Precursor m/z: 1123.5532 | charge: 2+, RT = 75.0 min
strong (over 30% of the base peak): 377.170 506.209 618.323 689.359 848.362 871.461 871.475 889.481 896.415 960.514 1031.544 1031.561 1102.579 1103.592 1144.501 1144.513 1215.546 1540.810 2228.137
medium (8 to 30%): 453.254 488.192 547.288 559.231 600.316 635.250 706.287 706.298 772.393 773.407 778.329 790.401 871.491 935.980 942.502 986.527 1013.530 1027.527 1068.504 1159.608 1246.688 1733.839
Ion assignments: 377.170 = y3; 488.192 = y4-H2O; 506.209 = y4; 547.288 = b6; 600.316 = b7-H2O; 618.323 = b7; 635.250 = y5; 689.359 = b8; 706.287 = y6; 772.393 = b9-H2O; 790.401 = b9; 848.362 = y8; 871.461 = b10-H2O; 889.481 = b10; 942.502 = b11-H2O; 960.514 = b11; 1013.530 = b12-H2O; 1031.544 = b12; 1102.579 = b13; 1103.592 = b13 iso1; 1144.513 = y12; 1159.608 = b14; 1215.546 = y13; 1540.810 = b19
Peptide: FGVTAAAATVAAAGPAAAAAEEQTE
Probability correct: 99%
PTMs: none; Calculated mass: 2245.0863 Da; Intensity explained: 67%; Neutral mass: 2245.092 Da; Cleavage: one end was not made by the enzyme; Residues the ladder does not order: F1-A6, P15-A17, Q23-E25

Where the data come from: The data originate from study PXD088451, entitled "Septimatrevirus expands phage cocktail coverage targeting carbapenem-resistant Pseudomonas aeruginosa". The digest was prepared with trypsin. The instrument used was timsTOF HT.